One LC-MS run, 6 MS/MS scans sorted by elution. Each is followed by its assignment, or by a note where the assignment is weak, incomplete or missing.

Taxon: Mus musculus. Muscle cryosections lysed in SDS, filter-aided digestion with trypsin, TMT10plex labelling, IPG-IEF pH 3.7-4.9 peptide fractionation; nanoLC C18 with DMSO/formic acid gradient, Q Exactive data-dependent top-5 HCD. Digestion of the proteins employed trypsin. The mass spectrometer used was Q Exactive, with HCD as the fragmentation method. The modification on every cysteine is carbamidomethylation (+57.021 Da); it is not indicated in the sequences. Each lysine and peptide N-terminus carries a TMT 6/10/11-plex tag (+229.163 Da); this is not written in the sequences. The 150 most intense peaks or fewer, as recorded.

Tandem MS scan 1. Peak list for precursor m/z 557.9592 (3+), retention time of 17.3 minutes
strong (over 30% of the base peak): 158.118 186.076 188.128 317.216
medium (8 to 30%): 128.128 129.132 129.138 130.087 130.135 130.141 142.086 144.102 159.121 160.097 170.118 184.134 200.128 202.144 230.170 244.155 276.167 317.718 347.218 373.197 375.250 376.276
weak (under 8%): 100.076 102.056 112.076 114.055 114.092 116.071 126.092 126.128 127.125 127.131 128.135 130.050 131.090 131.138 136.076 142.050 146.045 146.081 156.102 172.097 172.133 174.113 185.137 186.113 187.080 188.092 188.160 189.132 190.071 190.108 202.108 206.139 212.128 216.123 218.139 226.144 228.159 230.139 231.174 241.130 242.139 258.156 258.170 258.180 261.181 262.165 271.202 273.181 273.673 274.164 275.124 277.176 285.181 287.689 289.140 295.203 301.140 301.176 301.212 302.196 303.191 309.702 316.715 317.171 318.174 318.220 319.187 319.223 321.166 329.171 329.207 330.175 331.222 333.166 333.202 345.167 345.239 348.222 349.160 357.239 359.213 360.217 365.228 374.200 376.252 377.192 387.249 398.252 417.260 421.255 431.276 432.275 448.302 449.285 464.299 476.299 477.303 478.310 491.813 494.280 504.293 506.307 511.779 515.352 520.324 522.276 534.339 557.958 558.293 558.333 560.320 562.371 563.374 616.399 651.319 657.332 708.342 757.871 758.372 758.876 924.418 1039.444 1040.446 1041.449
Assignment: EYEGSEDTRK (confidence 0.90)
Backbone bonds with an ion: 7 of 9
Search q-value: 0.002
Peaks accounted for: 102.056 E immonium; 126.128 reporter ion; 127.125 reporter ion; 127.131 reporter ion; 128.128 reporter ion; 128.135 reporter ion; 129.132 reporter ion; 129.138 reporter ion; 130.135 reporter ion; 130.141 reporter ion; 131.138 reporter ion; 136.076 Y immonium; 230.170 cleaved tag; 231.174 cleaved tag M+1; 258.180 y2-NH3++; 317.216 y3++; 317.718 y3++ M+1; 318.220 y3++ M+2; 331.222 a1; 359.213 b1; 360.217 b1 M+1; 376.276 y1; 494.280 a2; 515.352 y2-NH3; 522.276 b2; 557.958 p+++; 558.293 p+++ M+1; 616.399 y3-NH3; 651.319 b3; 657.332 y9++; 708.342 b4; 924.418 b6; 1039.444 b7; 1040.446 b7 M+1; 1041.449 b7 M+2

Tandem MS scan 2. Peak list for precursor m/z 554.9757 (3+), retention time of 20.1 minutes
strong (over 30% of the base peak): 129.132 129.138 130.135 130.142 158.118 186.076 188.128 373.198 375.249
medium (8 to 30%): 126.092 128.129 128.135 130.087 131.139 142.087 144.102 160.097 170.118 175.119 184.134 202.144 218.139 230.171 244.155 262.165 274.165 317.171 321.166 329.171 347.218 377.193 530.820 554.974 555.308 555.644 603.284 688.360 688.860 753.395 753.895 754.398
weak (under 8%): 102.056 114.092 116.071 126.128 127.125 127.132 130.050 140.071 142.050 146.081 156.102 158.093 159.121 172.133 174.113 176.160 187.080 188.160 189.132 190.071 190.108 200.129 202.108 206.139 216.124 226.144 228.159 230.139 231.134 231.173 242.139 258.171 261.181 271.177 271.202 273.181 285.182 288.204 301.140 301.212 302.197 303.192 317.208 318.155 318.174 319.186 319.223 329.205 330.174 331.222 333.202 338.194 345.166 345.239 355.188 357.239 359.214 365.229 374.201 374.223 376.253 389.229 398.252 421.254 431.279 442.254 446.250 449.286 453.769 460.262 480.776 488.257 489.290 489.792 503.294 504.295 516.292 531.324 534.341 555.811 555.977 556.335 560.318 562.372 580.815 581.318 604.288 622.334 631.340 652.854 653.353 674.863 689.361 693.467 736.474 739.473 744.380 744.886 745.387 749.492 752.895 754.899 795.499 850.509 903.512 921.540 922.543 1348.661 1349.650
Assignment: EEDKAETNIR (confidence 0.90)
Backbone bonds with an ion: 9 of 9
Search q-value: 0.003
Peaks accounted for: 102.056 E immonium; 126.128 reporter ion; 127.125 reporter ion; 127.132 reporter ion; 128.129 reporter ion; 128.135 reporter ion; 129.132 reporter ion; 129.138 reporter ion; 130.135 reporter ion; 130.142 reporter ion; 131.139 reporter ion; 158.093 y1-NH3; 175.119 y1; 230.171 cleaved tag; 231.173 cleaved tag M+1; 271.177 y2-NH3; 288.204 y2; 331.222 a1; 359.214 b1; 460.262 a2; 480.776 b4++; 488.257 b2; 503.294 y4; 504.295 y4 M+1; 516.292 b5++; 530.820 y7++; 531.324 y7++ M+1; 554.974 p+++; 580.815 b6++; 581.318 b6++ M+1; 603.284 b3; 604.288 b3 M+1; 622.334 b7-H2O++; 631.340 b7++; 652.854 y9++; 653.353 y9++ M+1; 688.360 b8++; 688.860 b8++ M+1; 689.361 b8++ M+2

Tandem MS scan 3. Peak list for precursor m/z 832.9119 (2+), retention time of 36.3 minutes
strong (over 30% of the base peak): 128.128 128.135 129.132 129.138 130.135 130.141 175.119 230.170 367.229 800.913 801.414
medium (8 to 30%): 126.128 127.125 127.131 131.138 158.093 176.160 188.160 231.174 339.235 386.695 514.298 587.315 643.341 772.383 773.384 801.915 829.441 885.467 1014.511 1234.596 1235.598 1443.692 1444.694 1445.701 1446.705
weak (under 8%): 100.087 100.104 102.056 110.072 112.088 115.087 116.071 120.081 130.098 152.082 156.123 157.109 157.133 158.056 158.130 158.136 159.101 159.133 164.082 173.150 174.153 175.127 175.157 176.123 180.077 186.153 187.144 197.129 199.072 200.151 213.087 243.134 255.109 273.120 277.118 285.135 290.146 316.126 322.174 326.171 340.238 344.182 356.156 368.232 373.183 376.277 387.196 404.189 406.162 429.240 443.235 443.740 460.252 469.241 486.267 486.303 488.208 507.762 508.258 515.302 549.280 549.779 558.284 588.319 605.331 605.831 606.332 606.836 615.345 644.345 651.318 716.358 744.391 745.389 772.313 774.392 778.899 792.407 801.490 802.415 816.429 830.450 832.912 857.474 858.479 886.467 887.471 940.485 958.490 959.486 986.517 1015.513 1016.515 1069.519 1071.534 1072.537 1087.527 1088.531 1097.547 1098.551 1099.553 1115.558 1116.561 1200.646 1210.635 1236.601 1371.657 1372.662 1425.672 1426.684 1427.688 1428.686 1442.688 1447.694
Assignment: HFEELETIM[Oxidation]DR (confidence 0.99)
Backbone bonds with an ion: 9 of 10
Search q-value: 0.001
Peaks accounted for: 102.056 E immonium; 110.072 H immonium; 112.088 R-NH3 immonium; 120.081 F immonium; 126.128 reporter ion; 127.125 reporter ion; 127.131 reporter ion; 128.128 reporter ion; 128.135 reporter ion; 129.132 reporter ion; 129.138 reporter ion; 130.135 reporter ion; 130.141 reporter ion; 131.138 reporter ion; 157.109 y1-H2O; 158.093 y1-NH3; 175.119 y1; 176.123 y1 M+1; 230.170 cleaved tag; 231.174 cleaved tag M+1; 273.120 y2-NH3; 290.146 y2; 326.171 internal-LET-H2O; 339.235 a1; 340.238 a1 M+1; 344.182 internal-LET; 367.229 b1; 368.232 b1 M+1; 373.183 y3-CH4SO; 406.162 internal-FEE; 443.235 b5++; 443.740 b5++ M+1; 486.267 y4-CH4SO; 486.303 a2; 507.762 b6++; 514.298 b2; 515.302 b2 M+1; 549.280 b7-H2O++; 549.779 b7-H2O++ M+1; 558.284 b7++; 587.315 y5-CH4SO; 588.319 y5-CH4SO M+1; 615.345 a3; 643.341 b3; 644.345 b3 M+1; 651.318 y5; 716.358 y6-CH4SO; 744.391 a4; 745.389 a4 M+1; 772.383 b4; 773.384 b4 M+1; 774.392 b4 M+2; 800.913 p-CH4SO++; 801.414 p-CH4SO++ M+1; 801.915 p-CH4SO++ M+2; 802.415 p-CH4SO++ M+3; 829.441 y7-CH4SO; 830.450 y7-CH4SO M+1; 832.912 p++; 857.474 a5; 858.479 a5 M+1; 885.467 b5; 886.467 b5 M+1; 887.471 b5 M+2; 958.490 y8-CH4SO; 959.486 y8-CH4SO M+1; 986.517 a6; 1014.511 b6; 1015.513 b6 M+1; 1016.515 b6 M+2; 1087.527 y9-CH4SO; 1088.531 y9-CH4SO M+1; 1097.547 b7-H2O; 1098.551 b7-H2O M+1; 1099.553 b7-H2O M+2; 1115.558 b7; 1116.561 b7 M+1; 1210.635 b8-H2O; 1234.596 y10-CH4SO; 1235.598 y10-CH4SO M+1; 1236.601 y10-CH4SO M+2

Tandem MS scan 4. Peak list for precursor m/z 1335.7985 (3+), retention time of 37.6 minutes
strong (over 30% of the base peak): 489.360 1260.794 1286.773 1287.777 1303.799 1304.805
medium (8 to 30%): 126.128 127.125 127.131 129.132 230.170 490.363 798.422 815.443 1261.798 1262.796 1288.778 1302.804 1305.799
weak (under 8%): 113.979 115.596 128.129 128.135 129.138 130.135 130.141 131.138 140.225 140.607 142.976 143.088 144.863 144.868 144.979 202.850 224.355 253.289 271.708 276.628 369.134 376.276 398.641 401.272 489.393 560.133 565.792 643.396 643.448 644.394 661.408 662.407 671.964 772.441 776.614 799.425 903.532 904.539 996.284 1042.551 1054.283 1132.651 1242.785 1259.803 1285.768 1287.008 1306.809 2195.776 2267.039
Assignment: unidentified

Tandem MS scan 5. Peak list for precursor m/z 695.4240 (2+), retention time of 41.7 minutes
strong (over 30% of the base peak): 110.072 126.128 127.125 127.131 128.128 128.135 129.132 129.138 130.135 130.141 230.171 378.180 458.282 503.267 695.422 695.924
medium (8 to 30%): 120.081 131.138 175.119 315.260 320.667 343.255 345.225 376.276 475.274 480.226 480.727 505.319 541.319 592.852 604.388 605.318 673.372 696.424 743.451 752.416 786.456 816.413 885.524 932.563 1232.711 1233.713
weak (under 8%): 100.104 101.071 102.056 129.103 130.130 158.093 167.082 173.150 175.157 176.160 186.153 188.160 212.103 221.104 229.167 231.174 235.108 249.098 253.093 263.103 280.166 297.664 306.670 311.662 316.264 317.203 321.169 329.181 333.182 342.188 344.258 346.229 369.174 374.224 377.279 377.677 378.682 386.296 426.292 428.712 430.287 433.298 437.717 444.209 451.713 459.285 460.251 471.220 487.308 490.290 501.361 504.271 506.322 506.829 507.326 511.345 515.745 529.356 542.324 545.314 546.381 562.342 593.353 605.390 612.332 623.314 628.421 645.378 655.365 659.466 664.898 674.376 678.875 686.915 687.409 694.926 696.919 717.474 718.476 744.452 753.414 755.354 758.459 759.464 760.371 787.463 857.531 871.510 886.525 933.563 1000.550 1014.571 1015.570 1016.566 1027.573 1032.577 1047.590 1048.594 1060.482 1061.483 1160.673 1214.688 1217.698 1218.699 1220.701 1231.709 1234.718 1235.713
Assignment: IDSQLVEK (confidence 0.99)
Backbone bonds with an ion: 7 of 7
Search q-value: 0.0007
Peaks accounted for: 101.071 Q immonium; 102.056 E immonium; 126.128 reporter ion; 127.125 reporter ion; 127.131 reporter ion; 128.128 reporter ion; 128.135 reporter ion; 129.132 reporter ion; 129.138 reporter ion; 130.130 reporter ion; 130.135 reporter ion; 130.141 reporter ion; 131.138 reporter ion; 230.171 cleaved tag; 231.174 cleaved tag M+1; 315.260 a1; 316.264 a1 M+1; 329.181 internal-SQL; 343.255 b1; 344.258 b1 M+1; 376.276 y1; 377.279 y1 M+1; 430.287 a2; 444.209 internal-DSQL; 458.282 b2; 459.285 b2 M+1; 487.308 y2-H2O; 505.319 y2; 506.322 y2 M+1; 507.326 y2 M+2; 545.314 b3; 604.388 y3; 605.390 y3 M+1; 645.378 a4; 655.365 b4-H2O; 673.372 b4; 674.376 b4 M+1; 686.915 p-NH3++; 695.422 p++; 695.924 p++ M+1; 696.424 p++ M+2; 696.919 p++ M+3; 717.474 y4; 718.476 y4 M+1; 758.459 a5; 759.464 a5 M+1; 786.456 b5; 787.463 b5 M+1; 857.531 a6; 885.524 b6; 886.525 b6 M+1; 932.563 y6; 933.563 y6 M+1; 1014.571 b7; 1015.570 b7 M+1; 1016.566 b7 M+2; 1047.590 y7; 1048.594 y7 M+1

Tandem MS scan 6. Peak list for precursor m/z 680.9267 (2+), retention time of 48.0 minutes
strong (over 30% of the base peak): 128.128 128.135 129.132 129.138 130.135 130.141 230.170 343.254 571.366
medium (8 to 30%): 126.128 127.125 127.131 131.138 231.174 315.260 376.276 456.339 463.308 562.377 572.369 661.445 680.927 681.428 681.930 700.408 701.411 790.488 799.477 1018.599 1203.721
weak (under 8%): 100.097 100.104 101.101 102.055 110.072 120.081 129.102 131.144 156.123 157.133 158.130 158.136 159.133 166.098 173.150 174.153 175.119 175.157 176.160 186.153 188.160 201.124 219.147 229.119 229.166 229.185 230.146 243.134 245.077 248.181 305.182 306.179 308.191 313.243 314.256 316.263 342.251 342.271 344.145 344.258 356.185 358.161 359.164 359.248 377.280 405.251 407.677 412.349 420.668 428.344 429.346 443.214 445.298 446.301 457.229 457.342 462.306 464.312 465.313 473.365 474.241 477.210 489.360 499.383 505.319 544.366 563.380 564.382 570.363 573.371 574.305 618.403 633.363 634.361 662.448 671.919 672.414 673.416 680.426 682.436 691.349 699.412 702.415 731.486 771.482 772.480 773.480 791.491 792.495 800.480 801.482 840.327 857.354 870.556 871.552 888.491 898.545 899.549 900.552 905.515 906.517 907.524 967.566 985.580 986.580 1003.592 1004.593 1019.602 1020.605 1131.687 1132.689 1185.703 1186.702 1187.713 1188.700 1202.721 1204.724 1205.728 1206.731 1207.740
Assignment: IIDEVVSK (confidence 0.99)
Backbone bonds with an ion: 7 of 7
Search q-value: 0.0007
Peaks accounted for: 102.055 E immonium; 126.128 reporter ion; 127.125 reporter ion; 127.131 reporter ion; 128.128 reporter ion; 128.135 reporter ion; 129.132 reporter ion; 129.138 reporter ion; 130.135 reporter ion; 130.141 reporter ion; 131.138 reporter ion; 131.144 reporter ion; 201.124 internal-ID-CO; 229.119 internal-ID; 230.170 cleaved tag; 231.174 cleaved tag M+1; 245.077 internal-DE; 315.260 a1; 316.263 a1 M+1; 343.254 b1; 344.145 internal-DEV; 344.258 b1 M+1; 358.161 internal-IDE; 359.164 internal-IDE M+1; 359.248 y1-NH3; 376.276 y1; 377.280 y1 M+1; 428.344 a2; 429.346 a2 M+1; 443.214 internal-DEVV; 445.298 y2-H2O; 446.301 y2-H2O M+1; 456.339 b2; 457.229 internal-IDEV; 457.342 b2 M+1; 463.308 y2; 464.312 y2 M+1; 465.313 y2 M+2; 544.366 y3-H2O; 562.377 y3; 563.380 y3 M+1; 564.382 y3 M+2; 571.366 b3; 572.369 b3 M+1; 573.371 b3 M+2; 661.445 y4; 662.448 y4 M+1; 671.919 p-H2O++; 672.414 p-NH3++; 680.927 p++; 681.428 p++ M+1; 681.930 p++ M+2; 682.436 p++ M+3; 700.408 b4; 701.411 b4 M+1; 702.415 b4 M+2; 771.482 a5; 772.480 y5-H2O; 773.480 y5-H2O M+1; 790.488 y5; 791.491 y5 M+1; 792.495 y5 M+2; 799.477 b5; 800.480 b5 M+1; 801.482 b5 M+2; 870.556 a6; 871.552 a6 M+1; 888.491 y6-NH3; 898.545 b6; 899.549 b6 M+1; 900.552 b6 M+2; 905.515 y6; 906.517 y6 M+1; 907.524 y6 M+2; 967.566 b7-H2O; 985.580 b7; 986.580 b7 M+1; 1018.599 y7; 1019.602 y7 M+1; 1020.605 y7 M+2